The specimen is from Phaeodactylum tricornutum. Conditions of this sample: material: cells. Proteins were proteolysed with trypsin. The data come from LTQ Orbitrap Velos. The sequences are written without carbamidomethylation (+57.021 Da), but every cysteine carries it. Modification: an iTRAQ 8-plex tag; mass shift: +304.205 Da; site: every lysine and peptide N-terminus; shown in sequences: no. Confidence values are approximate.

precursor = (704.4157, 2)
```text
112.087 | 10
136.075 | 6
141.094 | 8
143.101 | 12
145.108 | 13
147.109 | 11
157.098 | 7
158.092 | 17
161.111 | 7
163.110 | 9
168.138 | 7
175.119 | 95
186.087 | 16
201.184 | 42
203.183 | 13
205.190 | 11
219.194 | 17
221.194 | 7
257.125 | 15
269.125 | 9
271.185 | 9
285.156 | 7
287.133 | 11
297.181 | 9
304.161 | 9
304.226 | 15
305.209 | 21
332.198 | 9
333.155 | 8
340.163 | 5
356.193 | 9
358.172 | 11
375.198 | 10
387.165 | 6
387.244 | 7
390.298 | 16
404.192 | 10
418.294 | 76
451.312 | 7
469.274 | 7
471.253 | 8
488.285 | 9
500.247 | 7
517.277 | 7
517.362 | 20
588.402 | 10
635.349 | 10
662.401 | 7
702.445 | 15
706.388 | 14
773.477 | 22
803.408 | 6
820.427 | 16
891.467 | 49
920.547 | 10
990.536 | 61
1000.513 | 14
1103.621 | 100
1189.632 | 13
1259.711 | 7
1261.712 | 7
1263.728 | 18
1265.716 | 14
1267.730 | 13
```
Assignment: LVANAFLAQ(+0.98)R, probability 0.99
Mods: deamidation on Q9 | Molecular formula: C57[13C]7H106N17[15N]O17 | Precursor error: -1.4 ppm | Backbone bonds with an ion: 9 of 9 | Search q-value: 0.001 | Protein match: UDP-glucose 6-dehydrogenase (PTTT1_LOCUS43523, A0A8J9SGH1) | Residues: 191-200 | Precursor neutral mass: 1406.817 Da | Order not fixed by the main ion series: none
Peak annotations: 112.087 -> immonium R-17, 158.092 -> y1-17, 175.119 -> y1, 186.087 -> int(AN), 257.125 -> int(ANA), 285.156 -> int(VAN), 287.133 -> y2-17, 304.161 -> y2, 332.198 -> int(AFL), 333.155 -> int(NAF), 356.193 -> int(VANA), 358.172 -> y3-17, 375.198 -> y3, 390.298 -> a1, 404.192 -> int(ANAF), 418.294 -> b1, 471.253 -> y4-17, 488.285 -> y4, 517.362 -> b2, 588.402 -> b3, 635.349 -> y5, 702.445 -> b4, 706.388 -> y6, 773.477 -> b5, 803.408 -> y7-17, 820.427 -> y7, 891.467 -> y8, 920.547 -> b6, 990.536 -> y9